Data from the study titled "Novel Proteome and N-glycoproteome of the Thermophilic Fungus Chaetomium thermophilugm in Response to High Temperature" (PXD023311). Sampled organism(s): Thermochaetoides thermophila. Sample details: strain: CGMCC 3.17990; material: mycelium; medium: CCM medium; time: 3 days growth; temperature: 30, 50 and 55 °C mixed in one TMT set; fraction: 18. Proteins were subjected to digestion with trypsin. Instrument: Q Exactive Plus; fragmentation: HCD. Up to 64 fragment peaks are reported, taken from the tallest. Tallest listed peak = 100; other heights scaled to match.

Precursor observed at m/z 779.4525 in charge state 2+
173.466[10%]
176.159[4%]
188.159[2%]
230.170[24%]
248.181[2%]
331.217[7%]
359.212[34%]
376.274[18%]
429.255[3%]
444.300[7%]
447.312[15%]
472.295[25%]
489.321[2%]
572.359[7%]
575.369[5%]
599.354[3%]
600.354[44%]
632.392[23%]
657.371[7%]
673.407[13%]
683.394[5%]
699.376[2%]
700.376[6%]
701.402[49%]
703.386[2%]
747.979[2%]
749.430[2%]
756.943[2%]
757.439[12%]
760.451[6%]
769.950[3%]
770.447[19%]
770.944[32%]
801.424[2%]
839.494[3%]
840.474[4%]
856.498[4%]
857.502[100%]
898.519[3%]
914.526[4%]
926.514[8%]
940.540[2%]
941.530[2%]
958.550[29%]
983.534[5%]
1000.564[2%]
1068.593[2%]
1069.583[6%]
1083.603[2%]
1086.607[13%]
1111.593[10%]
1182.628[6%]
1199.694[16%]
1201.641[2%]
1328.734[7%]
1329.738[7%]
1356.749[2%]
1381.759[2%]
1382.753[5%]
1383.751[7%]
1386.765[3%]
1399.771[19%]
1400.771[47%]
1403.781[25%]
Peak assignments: 376.274: y1 +K[TMT6plex], 447.312: y2 +A, 575.369: y3 +Q, 632.392: y4 +G, 760.451: y5 +Q, 857.502: y6 +P, 429.255: y6(2+), 958.550: y7 +T, 1086.607: y8 +Q, 1199.694: y9 +L, 359.212: b1 +[TMT6plex]-E, 472.295: b2 +L, 600.354: b3 +Q, 701.402: b4 +T, 926.514: b6 +PQ, 983.534: b7 +G, 1111.593: b8 +Q, 1182.628: b9 +A, 840.474: y6-17, 940.540: y7-18, 941.530: y7-17, 1068.593: y8-18, 1069.583: y8-17, 683.394: b4-18, 331.217: a1, 444.300: a2, 572.359: a3, 673.407: a4, 898.519: a6, 1083.603: a8, 770.447: p-18(2+), 770.944: p-17(2+), 230.170: intact tag
Candidate sequences:
1. [TMT6plex]-ELQTPQGQAK[TMT6plex]: 0.99
PTMs: a TMT 6/10/11-plex tag on the N-terminus and a TMT 6/10/11-plex tag on K10
Intensity explained: 73%
Bond coverage: 9 of 9
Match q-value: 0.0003
From protein: NADP-dependent oxidoreductase domain-containing protein (CTHT_0073980, G0SI00)
Taxon: Chaetomium thermophilum